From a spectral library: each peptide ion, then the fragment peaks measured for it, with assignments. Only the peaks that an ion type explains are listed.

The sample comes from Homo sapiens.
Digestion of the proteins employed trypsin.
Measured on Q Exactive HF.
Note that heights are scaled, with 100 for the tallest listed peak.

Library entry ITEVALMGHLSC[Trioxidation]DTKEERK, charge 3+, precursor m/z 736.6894
(171.112, 6) internal VA
(183.113, 9) internal LS-H2O
(187.144, 63) a2
(197.128, 55) b2-H2O
(201.123, 12) internal LS
(203.102, 7) internal TE-CO
(213.085, 7) internal TE-H2O
(215.139, 86) b2
(231.097, 24) internal TE
(303.212, 27) y2
(326.170, 63) b3-H2O
(330.166, 8) internal TEV
(344.180, 28) b3
(401.200, 7) internal TEVA
(432.259, 39) y3
(514.282, 7) b5
(561.295, 52) y4
(572.247, 7) y9^2
(689.384, 9) y5
(697.330, 10) y11^2
(725.831, 49) y12^2
(790.434, 28) y6
(824.376, 9) b15^2
(847.893, 30) y14^2
(874.904, 7) y15-NH3^2
(883.414, 100) y15^2
(905.463, 9) y7
(932.942, 57) y16^2
(988.472, 23) y17-H2O^2
(988.956, 21) y17-NH3^2
(997.472, 53) y17^2
(1047.995, 52) y18^2
(1056.454, 8) y8
(1143.487, 42) y9
(1256.584, 23) y10
(1393.628, 8) y11
(1450.659, 23) y12
Estimated confidence: probable

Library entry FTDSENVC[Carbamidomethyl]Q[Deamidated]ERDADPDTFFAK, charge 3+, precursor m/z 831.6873
(218.150, 16) y2
(221.129, 81) a2
(249.124, 39) b2
(346.139, 15) b3-H2O
(365.217, 15) y3
(613.331, 33) y5
(825.416, 100) y7
(850.869, 25) y14^2
(957.424, 13) y16^2
(1065.449, 28) y18^2
(1114.448, 10) y19-NH3^2
(1122.978, 68) y19^2
(1173.487, 35) y20^2
Estimated confidence: probable